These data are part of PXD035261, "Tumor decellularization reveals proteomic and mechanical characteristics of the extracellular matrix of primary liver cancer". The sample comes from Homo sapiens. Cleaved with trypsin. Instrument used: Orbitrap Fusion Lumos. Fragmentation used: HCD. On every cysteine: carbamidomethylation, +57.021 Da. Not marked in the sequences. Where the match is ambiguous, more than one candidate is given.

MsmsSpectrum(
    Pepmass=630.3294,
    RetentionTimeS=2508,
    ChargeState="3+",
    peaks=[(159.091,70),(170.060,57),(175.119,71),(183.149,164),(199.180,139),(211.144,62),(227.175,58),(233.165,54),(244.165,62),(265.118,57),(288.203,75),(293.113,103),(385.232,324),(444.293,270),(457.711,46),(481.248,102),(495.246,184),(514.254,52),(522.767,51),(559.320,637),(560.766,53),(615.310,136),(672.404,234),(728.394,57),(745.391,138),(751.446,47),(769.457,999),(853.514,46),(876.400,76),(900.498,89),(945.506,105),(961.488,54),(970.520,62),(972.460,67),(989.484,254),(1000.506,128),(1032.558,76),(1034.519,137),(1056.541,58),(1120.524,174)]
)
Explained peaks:
- 175.119: y1
- 183.149: internal PL-CO
- 211.144: internal PL
- 288.203: y2
- 385.232: y7^2
- 444.293: y4
- 495.246: b8^2
- 559.320: y5
- 560.766: b9^2
- 672.404: y6
- 769.457: y7
- 876.400: b7
- 900.498: y8
- 961.488: a8
- 972.460: b8-NH3
- 989.484: b8
- 1120.524: b9
Match: FKHENYGLMPLN[Deamidated]GVLR, near certain
Formula: C86H133N23O23S | Error: -0.1 ppm | Share of listed intensity explained: 67% | Taxon: Homo sapiens | Observed mass: 1887.966 Da | Residues whose order the peaks leave open: F1-G7, G13-V14